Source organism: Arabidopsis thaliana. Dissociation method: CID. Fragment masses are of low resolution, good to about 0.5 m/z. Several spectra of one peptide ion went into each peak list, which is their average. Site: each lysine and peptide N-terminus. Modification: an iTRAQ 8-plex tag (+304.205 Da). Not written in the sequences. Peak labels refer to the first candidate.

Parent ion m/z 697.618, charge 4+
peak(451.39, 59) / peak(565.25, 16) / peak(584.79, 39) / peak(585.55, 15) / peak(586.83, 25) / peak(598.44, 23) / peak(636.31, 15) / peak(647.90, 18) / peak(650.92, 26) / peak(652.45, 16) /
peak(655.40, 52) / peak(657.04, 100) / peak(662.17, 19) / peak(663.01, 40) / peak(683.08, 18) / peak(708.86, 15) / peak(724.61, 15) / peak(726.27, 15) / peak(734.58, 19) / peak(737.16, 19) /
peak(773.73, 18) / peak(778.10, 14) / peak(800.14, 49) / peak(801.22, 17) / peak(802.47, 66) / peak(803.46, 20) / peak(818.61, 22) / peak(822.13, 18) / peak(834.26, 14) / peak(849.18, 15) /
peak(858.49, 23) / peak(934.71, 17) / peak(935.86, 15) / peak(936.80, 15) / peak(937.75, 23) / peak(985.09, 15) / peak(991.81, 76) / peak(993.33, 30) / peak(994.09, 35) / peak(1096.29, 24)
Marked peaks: 451.39: y1+, 598.44: y2+, 655.40: y3+, 802.47: y4+, 737.16: y11++, 991.81: y15++, 708.86: b10++, 858.49: b13++, 800.14: b12-H2O++, 803.46: y4+ M+1
Likeliest peptide: EEGSVTNM[+15.9949]FTSIVGNVFGFK
Confidence in the match: 90%
Intensity explained: 37%; Species: Arabidopsis thaliana; Residues the ladder does not order: E1-V5, T6-F9, S11-V13, G14-V16